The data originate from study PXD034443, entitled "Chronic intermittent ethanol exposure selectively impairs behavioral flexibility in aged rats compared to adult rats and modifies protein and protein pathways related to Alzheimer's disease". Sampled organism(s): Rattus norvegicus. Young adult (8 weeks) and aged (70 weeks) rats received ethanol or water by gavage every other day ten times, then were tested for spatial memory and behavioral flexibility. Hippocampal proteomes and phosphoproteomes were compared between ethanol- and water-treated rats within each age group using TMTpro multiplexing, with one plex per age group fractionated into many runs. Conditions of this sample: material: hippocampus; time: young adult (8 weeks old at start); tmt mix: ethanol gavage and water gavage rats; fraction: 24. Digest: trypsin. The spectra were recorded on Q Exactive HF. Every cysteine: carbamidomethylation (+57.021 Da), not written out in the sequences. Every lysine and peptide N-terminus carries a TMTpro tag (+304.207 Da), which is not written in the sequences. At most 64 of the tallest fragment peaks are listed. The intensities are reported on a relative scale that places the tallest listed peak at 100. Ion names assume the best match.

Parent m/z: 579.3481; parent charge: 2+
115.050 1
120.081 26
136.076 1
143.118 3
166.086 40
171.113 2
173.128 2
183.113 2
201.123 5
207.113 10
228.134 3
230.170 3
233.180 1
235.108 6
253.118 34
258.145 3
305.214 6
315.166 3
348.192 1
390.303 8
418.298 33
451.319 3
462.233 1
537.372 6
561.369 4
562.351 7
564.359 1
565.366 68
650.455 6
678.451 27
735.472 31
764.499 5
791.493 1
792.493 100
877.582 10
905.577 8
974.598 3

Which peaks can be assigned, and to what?
166.086,y1
253.118,y2
418.298,b1
565.366,b2
678.451,b3
735.472,b4
792.493,b5
905.577,b6
235.108,y2-H2O
348.192,y3-H2O
462.233,y5-H2O
974.598,b7-H2O
390.303,a1
537.372,a2
650.455,a3
764.499,a5
877.582,a6
115.050,internal GG
143.118,internal IG-CO
171.113,internal IG
173.128,internal LS-CO
183.113,internal LS-H2O
201.123,internal LS
228.134,internal IGG
258.145,internal GLS
315.166,internal GGLS
120.081,imm. F
305.214,whole tag

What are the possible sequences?
LFIGGLSF (prob. 0.98)

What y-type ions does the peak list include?
y1 and y2.

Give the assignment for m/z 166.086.
Peak at m/z 166.086, assigned y1: the last residue (F), charge 1+.

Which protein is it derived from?
Heterogeneous nuclear ribonucleoprotein A1 (Hnrnpa1, P04256), residues 16 to 23; it is shared, with other genes numbering 9.

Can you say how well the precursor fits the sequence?
Error 0.0 ppm vs. calculated m/z 579.3481.